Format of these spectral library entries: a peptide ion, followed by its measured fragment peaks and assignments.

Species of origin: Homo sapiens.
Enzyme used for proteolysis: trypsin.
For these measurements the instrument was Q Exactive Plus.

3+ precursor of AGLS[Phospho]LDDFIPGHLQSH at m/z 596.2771
120.08:30% immonium F;136.06:25%;149.89:3%;151.65:3%;152.06:31%;156.08:23% y1;211.14:3% internal IP;211.57:3%
243.11:12% y2;292.14:4% internal PGH;298.14:6%;311.16:15% y5^2;339.67:4% y6^2;355.16:6%;357.07:4%;371.17:6% y3
378.13:7% internal DDF;388.19:55% y7^2;405.22:6% internal IPGH;413.16:17%;439.25:4%;441.16:6%;470.27:6%;484.25:8% y4
533.28:16% internal PGHLQ;775.38:100% y7;801.37:19% b8-H3PO4
Estimated probability: 99%

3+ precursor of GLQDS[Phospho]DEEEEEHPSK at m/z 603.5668
129.10:15% y1-H2O;136.06:16%;143.12:100% a2;147.11:12% y1;171.11:22% b2;215.14:23%;224.10:15%;226.15:8%
234.14:15% y2;264.13:10%;272.17:10%;331.20:75% y3;339.13:10%;353.15:11%;355.20:7%;385.20:9%
396.19:10% b4-H2O;411.11:16%;419.19:8% y7-H2O^2;433.73:9%;450.24:13% y4-H2O;465.24:15%;468.26:15% y4;483.71:8% y8-H2O^2
514.23:62%;540.16:9%;548.23:18% y9-H2O^2;554.30:15%;597.30:11% y5;627.26:9%;649.26:14% y11-H3PO4^2;672.35:15%
706.77:29% y12-H3PO4^2;726.34:23% y6;753.29:9%;755.38:35%;761.79:35%;837.38:9% y7-H2O;855.38:26% y7;984.42:17% y8
Estimated probability: 99%

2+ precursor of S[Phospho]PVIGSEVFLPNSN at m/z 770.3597
120.08:12% immonium F;129.10:3%;133.06:16% y1;136.06:13%;152.06:10%;167.08:14% b2-H3PO4;169.13:10% internal PV-CO;173.06:6%
175.12:5%;184.11:7% internal PN-CO;195.08:8%;197.13:9% internal PV;203.06:12% y2-NH3;212.10:59% internal PN;215.14:6%;220.09:14% y2
226.12:3%;229.15:9%;238.15:7%;247.07:8%;264.13:3%;266.15:30% b3-H3PO4;299.13:35% internal PNS;334.14:10% y3
336.13:3% a3;351.24:8%;364.13:41% b3;379.23:11% b4-H3PO4;397.14:18%;414.16:47% y4-NH3;431.19:100% y4;436.25:9% b5-H3PO4
477.21:9% b4;544.27:14% y5;605.32:8%;615.31:7%;634.32:8%;751.40:22% b8-H3PO4;898.47:21% b9-H3PO4;1011.55:17% b10-H3PO4
Estimated probability: 99%